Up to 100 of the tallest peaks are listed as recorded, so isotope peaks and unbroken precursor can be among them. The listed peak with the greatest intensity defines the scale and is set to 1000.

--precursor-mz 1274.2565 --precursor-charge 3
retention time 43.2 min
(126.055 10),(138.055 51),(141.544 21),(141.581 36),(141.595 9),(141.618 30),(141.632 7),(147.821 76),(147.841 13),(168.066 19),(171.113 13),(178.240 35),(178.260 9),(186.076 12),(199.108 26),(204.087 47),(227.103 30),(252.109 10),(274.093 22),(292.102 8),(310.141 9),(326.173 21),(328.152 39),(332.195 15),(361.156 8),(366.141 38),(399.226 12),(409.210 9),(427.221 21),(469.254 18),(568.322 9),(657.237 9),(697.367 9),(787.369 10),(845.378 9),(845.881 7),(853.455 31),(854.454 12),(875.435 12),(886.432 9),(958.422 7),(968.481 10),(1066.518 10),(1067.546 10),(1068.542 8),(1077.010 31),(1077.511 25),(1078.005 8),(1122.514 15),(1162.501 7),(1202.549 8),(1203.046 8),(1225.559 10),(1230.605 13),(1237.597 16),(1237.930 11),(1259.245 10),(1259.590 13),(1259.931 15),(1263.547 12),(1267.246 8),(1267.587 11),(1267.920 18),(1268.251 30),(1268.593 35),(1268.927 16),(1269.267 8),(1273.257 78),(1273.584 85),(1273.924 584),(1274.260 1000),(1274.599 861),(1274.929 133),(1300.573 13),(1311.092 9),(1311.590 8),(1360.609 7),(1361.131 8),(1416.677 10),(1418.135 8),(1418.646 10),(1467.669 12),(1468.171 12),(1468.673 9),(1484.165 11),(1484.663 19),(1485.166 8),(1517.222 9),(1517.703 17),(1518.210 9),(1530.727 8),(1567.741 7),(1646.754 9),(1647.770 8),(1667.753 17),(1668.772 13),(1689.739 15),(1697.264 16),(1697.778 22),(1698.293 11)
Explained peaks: no assignments
Possible sequences: unidentified
Observed mass: 3819.748 Da

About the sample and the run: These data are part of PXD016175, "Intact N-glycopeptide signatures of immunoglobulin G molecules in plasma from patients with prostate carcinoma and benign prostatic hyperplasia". Sample origin: Homo sapiens. Sample details: material: blood plasma, purified IgG; clinical group: prostate carcinoma; extract: HILIC N-glycopeptide enrichment. Proteins were proteolysed with trypsin. Instrument and fragmentation method: Orbitrap Fusion Lumos, HCD.